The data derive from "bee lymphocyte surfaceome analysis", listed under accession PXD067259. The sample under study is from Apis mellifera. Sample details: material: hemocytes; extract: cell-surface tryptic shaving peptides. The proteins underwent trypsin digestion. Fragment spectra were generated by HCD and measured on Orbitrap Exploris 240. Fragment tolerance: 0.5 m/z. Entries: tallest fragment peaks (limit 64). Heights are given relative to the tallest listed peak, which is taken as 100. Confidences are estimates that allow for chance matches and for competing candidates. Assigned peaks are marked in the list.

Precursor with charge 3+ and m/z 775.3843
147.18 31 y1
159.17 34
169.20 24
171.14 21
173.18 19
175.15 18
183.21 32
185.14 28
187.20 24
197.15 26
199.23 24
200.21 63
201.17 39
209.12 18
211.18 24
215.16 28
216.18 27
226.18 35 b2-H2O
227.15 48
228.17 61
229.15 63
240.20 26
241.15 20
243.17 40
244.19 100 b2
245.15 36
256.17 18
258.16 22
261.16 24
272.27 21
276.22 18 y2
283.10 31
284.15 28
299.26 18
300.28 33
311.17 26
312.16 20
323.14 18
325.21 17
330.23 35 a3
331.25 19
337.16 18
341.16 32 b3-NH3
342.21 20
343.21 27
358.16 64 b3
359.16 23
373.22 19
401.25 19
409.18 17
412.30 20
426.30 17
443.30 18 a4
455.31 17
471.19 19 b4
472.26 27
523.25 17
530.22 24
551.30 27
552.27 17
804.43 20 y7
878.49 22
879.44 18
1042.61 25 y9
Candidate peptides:
- DQNINLDEINITHLGTEQEK (90%)
Mods: none; Chemical formula: C97H158N28O38; Bond coverage: 7 of 19; Protein match: TP53-regulated inhibitor of apoptosis 1 isoform X1 (100578534, A0A7M7LTM1); Taxon: Apis mellifera; Measured neutral mass: 2323.131 Da; Order taken from the database: D1-Q2, N5-I11, T12-H13, L14-Q18